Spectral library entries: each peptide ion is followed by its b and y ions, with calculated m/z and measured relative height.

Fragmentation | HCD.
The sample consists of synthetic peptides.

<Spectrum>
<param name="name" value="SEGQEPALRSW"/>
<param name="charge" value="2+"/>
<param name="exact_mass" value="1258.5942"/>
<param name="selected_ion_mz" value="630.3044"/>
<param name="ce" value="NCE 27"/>
<MZ>205.097 217.082 274.103 292.129 365.206 402.162 448.230 484.743 493.756 522.267 531.205 561.314 632.352 699.294 729.404 812.378 858.447 968.480 986.505 1043.527 1055.512</MZ>
<I>20 180 30 40 40 100 100 30 10 40 160 50 40 10 999 20 280 40 30 200 20</I>
<annotation>"y1" "b2" "b3" "y2" "y6^2+" "b4" "y3" "b9^2+" "y8^2+" "y9^2+" "b5" "y4" "y5" "b7" "y6" "b8" "y7" "b9" "y8" "y9" "b10"</annotation>
</Spectrum>

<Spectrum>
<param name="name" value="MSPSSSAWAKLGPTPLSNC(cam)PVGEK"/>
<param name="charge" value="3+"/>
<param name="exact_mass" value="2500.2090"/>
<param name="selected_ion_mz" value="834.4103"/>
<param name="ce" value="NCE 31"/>
<MZ>147.113 219.080 276.155 316.133 333.177 402.189 403.165 432.245 529.298 550.774 689.329 734.877 798.924 803.372 806.414 834.443 890.404 927.483 963.001 1003.488 1006.517 1050.033 1085.027 1093.549 1100.541 1142.076 1146.561 1185.592 1201.588 1203.583 1298.641 1300.635 1355.662 1468.746 1596.841 1667.879</MZ>
<I>140 180 40 30 290 60 50 20 380 290 160 30 130 130 30 999 400 200 80 130 90 150 60 180 569 100 20 30 30 40 240 40 360 160 60 40</I>
<annotation>"y1" "b2" "y2" "b3" "y3" "y7^2+" "b4" "y4" "y5" "y10^2+" "y6" "y14^2+" "y15^2+" "y7" "b16^2+" "y16^2+" "y8" "y17^2+" "y18^2+" "y9" "y19^2+" "y20^2+" "b21^2+" "y21^2+" "y10" "y22^2+" "b11" "y23^2+" "y11" "b12" "y12" "b13" "y13" "y14" "y15" "y16"</annotation>
</Spectrum>

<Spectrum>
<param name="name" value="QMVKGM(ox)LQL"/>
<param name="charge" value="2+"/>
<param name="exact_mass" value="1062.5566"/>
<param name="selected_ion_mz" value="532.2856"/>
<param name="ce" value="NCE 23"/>
<MZ>132.102 260.106 260.160 359.175 373.245 402.709 466.738 705.396 804.465 932.469</MZ>
<I>624 312 562 187 187 624 999 312 874 187</I>
<annotation>"y1" "b2" "y2" "b3" "y3" "b7^2+" "b8^2+" "y6" "y7" "b8"</annotation>
</Spectrum>

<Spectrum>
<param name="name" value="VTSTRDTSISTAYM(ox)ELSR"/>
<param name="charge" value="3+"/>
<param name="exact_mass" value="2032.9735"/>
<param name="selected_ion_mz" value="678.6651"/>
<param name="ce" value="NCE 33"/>
<MZ>175.119 201.123 262.151 326.160 330.669 375.235 407.692 424.709 443.210 481.251 493.734 504.278 651.313 660.331 761.379 814.376 823.396 848.411 885.413 917.436 961.495 967.960 986.461 1048.527 1073.493 1149.575 1220.612</MZ>
<I>360 320 300 60 30 210 230 70 60 50 60 490 589 90 140 829 90 999 629 260 509 150 200 150 300 80 150</I>
<annotation>"y1" "b2" "y2" "y5^2+" "b6^2+" "y3" "y6^2+" "b8^2+" "y7^2+" "b9^2+" "y8^2+" "y4" "y5" "b6" "b7" "y6" "y14^2+" "b8" "y7" "y16^2+" "b9" "y17^2+" "y8" "b10" "y9" "b11" "b12"</annotation>
</Spectrum>

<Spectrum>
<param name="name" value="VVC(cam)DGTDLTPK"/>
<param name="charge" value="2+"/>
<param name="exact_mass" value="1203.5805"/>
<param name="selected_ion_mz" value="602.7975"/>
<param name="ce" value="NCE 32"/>
<MZ>147.113 199.144 244.166 345.213 359.175 458.297 503.729 553.263 573.324 674.372 731.393 846.420 1006.451 1105.519</MZ>
<I>80 609 859 310 100 170 360 60 110 70 440 490 999 70</I>
<annotation>"y1" "b2" "y2" "y3" "b3" "y4" "y9^2+" "y10^2+" "y5" "y6" "y7" "y8" "y9" "y10"</annotation>
</Spectrum>

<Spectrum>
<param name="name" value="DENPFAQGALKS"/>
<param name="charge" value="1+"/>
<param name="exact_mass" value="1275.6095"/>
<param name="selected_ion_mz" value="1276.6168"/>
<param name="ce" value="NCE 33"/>
<MZ>234.145 245.077 347.229 359.120 418.266 456.173 475.287 603.241 603.346 674.278 674.383 802.337 821.452 859.358 918.504 930.395 1032.547 1043.479 1161.590 1171.574</MZ>
<I>350 460 160 999 100 709 579 360 320 500 420 210 40 330 579 230 90 60 60 20</I>
<annotation>"y2" "b2" "y3" "b3" "y4" "b4" "y5" "b5" "y6" "b6" "y7" "b7" "y8" "b8" "y9" "b9" "y10" "b10" "y11" "b11"</annotation>
</Spectrum>

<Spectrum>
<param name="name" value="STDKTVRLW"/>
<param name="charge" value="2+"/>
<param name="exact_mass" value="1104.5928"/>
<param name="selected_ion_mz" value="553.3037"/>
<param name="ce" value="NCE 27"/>
<MZ>189.087 205.097 304.114 318.181 394.717 401.750 432.209 451.259 459.264 474.282 509.788 533.257 573.351 632.325 674.398 788.426 802.493 901.510 917.520</MZ>
<I>160 110 60 70 150 270 80 190 460 150 250 90 330 30 999 60 230 50 350</I>
<annotation>"b2" "y1" "b3" "y2" "b7^2+" "y6^2+" "b4" "b8^2+" "y7^2+" "y3" "y8^2+" "b5" "y4" "b6" "y5" "b7" "y6" "b8" "y7"</annotation>
</Spectrum>

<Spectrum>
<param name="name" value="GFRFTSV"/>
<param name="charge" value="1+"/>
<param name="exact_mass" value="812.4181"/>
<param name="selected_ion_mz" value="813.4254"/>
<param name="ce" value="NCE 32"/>
<MZ>205.097 205.118 306.166 361.198 453.234 508.267 609.314 696.346 756.404</MZ>
<I>451 161 64 999 97 161 258 258 32</I>
<annotation>"b2" "y2" "y3" "b3" "y4" "b4" "b5" "b6" "y6"</annotation>
</Spectrum>

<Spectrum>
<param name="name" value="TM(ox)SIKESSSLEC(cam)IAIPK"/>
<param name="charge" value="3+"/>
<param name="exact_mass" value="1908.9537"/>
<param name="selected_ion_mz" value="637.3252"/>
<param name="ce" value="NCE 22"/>
<MZ>147.113 244.166 249.090 351.204 357.250 415.726 428.287 472.268 484.224 540.766 541.371 605.287 685.302 701.401 741.844 777.363 830.444 831.443 833.905 943.528 967.440</MZ>
<I>50 999 150 50 250 50 100 100 100 150 100 250 150 350 150 549 400 450 250 50 100</I>
<annotation>"y1" "y2" "b2" "y6^2+" "y3" "y7^2+" "y4" "y8^2+" "b9^2+" "b10^2+" "y5" "b11^2+" "b12^2+" "y6" "b13^2+" "b14^2+" "y7" "y15^2+" "b15^2+" "y8" "b9"</annotation>
</Spectrum>

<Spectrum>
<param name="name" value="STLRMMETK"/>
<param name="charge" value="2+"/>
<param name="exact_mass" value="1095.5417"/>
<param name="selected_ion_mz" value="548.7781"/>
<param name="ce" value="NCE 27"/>
<MZ>147.113 189.087 248.160 377.203 425.202 454.738 458.272 475.725 505.262 508.244 589.313 639.284 720.353 795.385 849.396 908.469 950.443</MZ>
<I>420 50 829 50 30 30 40 30 30 30 40 30 150 20 999 40 300</I>
<annotation>"y1" "b2" "y2" "y3" "b7^2+" "y7^2+" "b4" "b8^2+" "y8^2+" "y4" "b5" "y5" "b6" "y6" "b7" "y7" "b8"</annotation>
</Spectrum>

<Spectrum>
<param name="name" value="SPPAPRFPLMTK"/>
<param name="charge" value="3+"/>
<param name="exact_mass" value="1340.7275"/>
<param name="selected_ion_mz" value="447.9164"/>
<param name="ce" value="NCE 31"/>
<MZ>147.113 185.092 248.160 379.201 492.285 495.284 530.802 579.329 589.338 627.855 736.406 989.560 1060.597</MZ>
<I>110 140 140 50 10 160 80 999 20 40 10 100 20</I>
<annotation>"y1" "b2" "y2" "y3" "y4" "y8^2+" "y9^2+" "y10^2+" "y5" "y11^2+" "y6" "y8" "y9"</annotation>
</Spectrum>